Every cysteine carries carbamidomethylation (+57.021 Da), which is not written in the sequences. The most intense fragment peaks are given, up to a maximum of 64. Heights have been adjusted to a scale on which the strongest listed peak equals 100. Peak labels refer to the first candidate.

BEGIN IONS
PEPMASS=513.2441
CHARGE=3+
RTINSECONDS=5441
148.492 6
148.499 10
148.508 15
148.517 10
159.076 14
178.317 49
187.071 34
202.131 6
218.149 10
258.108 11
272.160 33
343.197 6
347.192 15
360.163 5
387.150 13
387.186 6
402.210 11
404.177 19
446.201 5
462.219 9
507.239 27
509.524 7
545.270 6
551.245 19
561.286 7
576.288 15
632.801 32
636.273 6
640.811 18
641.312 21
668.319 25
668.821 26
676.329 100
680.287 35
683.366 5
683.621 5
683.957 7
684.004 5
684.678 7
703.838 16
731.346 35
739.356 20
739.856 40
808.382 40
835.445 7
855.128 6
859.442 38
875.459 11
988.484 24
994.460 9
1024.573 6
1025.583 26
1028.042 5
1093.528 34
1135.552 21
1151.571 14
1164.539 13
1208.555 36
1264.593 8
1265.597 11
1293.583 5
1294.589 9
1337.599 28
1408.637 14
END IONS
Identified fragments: y2 218.149, y3 347.192, y4 462.219, y5 561.286, y7 875.459, y9 1151.571, y9(2+) 576.288, y10(2+) 640.811, y11(2+) 676.329, z2 202.131, z4 446.201, z5 545.270, z6 731.346, z7 859.442, z8 988.484, z9 1135.552, z10 1264.593, z10(2+) 632.801, z11(2+) 668.319, z12(2+) 703.838, b2 187.071, b3 258.108, b4 387.150, c4 404.177, c5 551.245, c6 680.287, c7 808.382, c8 994.460, c9 1093.528, c10 1208.555, c11 1337.599, c12 1408.637, z10+1 1265.597, a2 159.076, p-18(3+) 507.239, y10(2+) isotope 641.312, z11(2+) isotope 668.821
ID: DAAEFEKWVDEAK, 99%
Modifications: none | Precursor error: +0.5 ppm | Share of listed intensity explained: 71% | Bonds covered: 12 of 12 | Observed mass: 1536.710 Da

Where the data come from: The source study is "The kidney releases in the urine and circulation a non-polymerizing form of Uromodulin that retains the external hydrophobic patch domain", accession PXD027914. Experimental condition: organism: Homo sapiens; method: Orbitrap Fusion Lumos, trypsin digest, EThcD. Peptides were produced with trypsin as the protease. The technique used to fragment the peptides was EThcD.